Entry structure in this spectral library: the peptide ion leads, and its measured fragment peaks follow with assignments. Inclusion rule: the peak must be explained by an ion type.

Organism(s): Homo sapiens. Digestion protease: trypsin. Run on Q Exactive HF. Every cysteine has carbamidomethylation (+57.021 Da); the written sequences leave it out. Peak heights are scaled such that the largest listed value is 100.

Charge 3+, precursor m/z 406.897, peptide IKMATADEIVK
102.056 9 imm E
104.053 21 imm M
129.103 100 y1-H2O
130.087 37 y1-NH3
147.113 72 y1
173.092 4 internal-AT
187.071 11 internal-AD
215.140 4 internal-EI-CO
217.082 9 internal-DE-CO
228.171 5 y2-H2O
243.135 6 internal-EI
245.077 30 internal-DE
246.181 54 y2
316.116 15 internal-ADE
358.161 16 internal-DEI
359.267 17 y3
429.197 5 internal-ADEI
488.308 20 y4
603.336 35 y5
674.371 22 y6
Posterior probability: 0.99

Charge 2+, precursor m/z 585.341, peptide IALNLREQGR
112.087 24 imm R-NH3
157.133 78 a2
158.092 9 y1-NH3
175.119 85 y1
185.129 100 b2
228.133 28 internal-LN
232.140 13 y2
323.172 10 y5(2+)
360.200 64 y3
489.245 28 y4
493.280 24 y8(2+)
528.798 33 y9(2+)
576.338 9 precursor-H2O(2+)
576.827 54 precursor-NH3(2+)
628.316 39 y5-NH3
681.438 13 b6
741.400 39 y6-NH3
782.483 12 a7
810.481 29 b7
855.444 64 y7-NH3
967.568 9 a9
968.537 50 y8-NH3
995.557 13 b9
1039.569 67 y9-NH3
Posterior probability: 0.99

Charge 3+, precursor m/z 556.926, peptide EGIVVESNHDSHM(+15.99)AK
102.055 18 a1
110.072 14 imm H
129.102 100 y1-H2O
130.087 19 y1-NH3
147.113 18 y1
159.077 19 a2
169.061 20 b2-H2O
187.072 37 b2
218.151 17 y2
282.144 15 b3-H2O
381.214 13 b4-H2O
489.721 12 y9-CH4SO(2+)
521.721 27 y9(2+)
554.248 23 y10-CH4SO(2+)
577.240 32 y10-H2O(2+)
586.243 41 y10(2+)
589.271 12 y5
603.779 35 y11-CH4SO(2+)
635.779 53 y11(2+)
704.301 12 y6
Posterior probability: 0.99

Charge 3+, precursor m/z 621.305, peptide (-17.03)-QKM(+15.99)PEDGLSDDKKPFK
101.071 21 imm Q
129.102 100 y1-H2O
130.086 18 y1-NH3
147.112 20 y1
222.124 7 b2-H2O
240.134 53 b2
323.172 16 b3-CH4SO
342.129 8 internal-PED
373.222 9 y6-NH3(2+)
387.166 6 b3
391.234 34 y3
482.754 7 y8(2+)
519.324 8 y4
615.303 6 precursor-H2O(3+)
625.323 6 y11(2+)
647.426 6 y5
729.362 16 y13-H2O(2+)
738.374 56 y13(2+)
964.501 23 y8
Posterior probability: 0.99

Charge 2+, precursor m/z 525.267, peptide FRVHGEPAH
110.072 54 imm H
120.081 4 imm F
156.077 100 y1
227.114 4 y2
287.148 5 b2-NH3
324.166 14 y3
412.212 5 b7(2+)
540.300 5 b4
698.374 15 a6
726.372 30 b6
866.465 43 a8
894.450 22 b8
Posterior probability: 0.98